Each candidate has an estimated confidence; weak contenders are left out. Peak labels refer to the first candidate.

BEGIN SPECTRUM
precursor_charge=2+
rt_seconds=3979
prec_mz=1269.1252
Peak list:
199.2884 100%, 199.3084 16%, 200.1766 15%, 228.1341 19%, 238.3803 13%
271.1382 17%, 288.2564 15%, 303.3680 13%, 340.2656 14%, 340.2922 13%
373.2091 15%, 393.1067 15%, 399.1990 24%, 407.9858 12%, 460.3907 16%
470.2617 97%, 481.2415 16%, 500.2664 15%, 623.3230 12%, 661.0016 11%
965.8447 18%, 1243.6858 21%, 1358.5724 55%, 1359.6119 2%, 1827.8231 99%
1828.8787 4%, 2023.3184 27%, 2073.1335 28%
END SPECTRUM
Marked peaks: 373.2091: y3, 470.2617: y4, 1827.8231: y16, 271.1382: b3, 399.1990: b4, 481.2415: b5-NH3
Likeliest peptide: GNVQVVIPYLTESYSSSQDPPEK (weak, 60%); or anything else (weak, 40%)
Measured neutral mass: 2536.236 Da

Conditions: Species of origin: Schistosoma mansoni. The sample: material: esophageal fragment of adult worm; time: adult, 45 days after mouse infection. Peptides were generated by digestion with trypsin. Analysis was carried out on Q Exactive HF.